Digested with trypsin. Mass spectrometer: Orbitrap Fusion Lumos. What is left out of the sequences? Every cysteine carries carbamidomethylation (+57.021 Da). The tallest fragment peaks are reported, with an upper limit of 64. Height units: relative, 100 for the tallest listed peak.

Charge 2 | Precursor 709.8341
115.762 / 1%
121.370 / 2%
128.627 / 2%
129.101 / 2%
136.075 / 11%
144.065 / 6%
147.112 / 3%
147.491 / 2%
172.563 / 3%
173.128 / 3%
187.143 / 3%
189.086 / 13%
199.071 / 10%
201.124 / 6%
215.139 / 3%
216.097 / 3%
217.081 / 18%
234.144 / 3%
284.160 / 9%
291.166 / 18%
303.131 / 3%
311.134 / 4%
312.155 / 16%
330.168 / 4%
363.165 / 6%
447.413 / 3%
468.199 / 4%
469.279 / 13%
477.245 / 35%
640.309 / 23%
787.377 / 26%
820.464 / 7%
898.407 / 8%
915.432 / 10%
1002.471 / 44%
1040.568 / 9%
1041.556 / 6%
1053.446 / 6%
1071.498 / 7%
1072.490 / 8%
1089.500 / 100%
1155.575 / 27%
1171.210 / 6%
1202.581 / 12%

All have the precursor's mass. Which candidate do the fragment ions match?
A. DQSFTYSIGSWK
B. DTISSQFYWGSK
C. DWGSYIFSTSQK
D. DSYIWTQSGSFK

Selected: B, DTISSQFYWGSK. b and y ions matched to peaks: 2 for A, 12 for B, 1 for C and 1 for D.

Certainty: secure
Explained peaks:
129.10,y1-H2O+
136.08,imm(Y)
147.11,y1+
173.13,int IS-CO
187.14,int TI-CO
189.09,a2+
199.07,b2-H2O+
201.12,int IS
215.14,int TI
216.10,int SQ
217.08,b2+
234.14,y2+
291.17,y3+
303.13,int SSQ
312.16,b3-H2O+
330.17,b3+
363.17,int SQF
477.25,y4+
640.31,y5+
787.38,y6+
898.41,y7-NH3+
915.43,y7+
1002.47,y8+
1071.50,y9-H2O+
1089.50,y9+
1202.58,y10+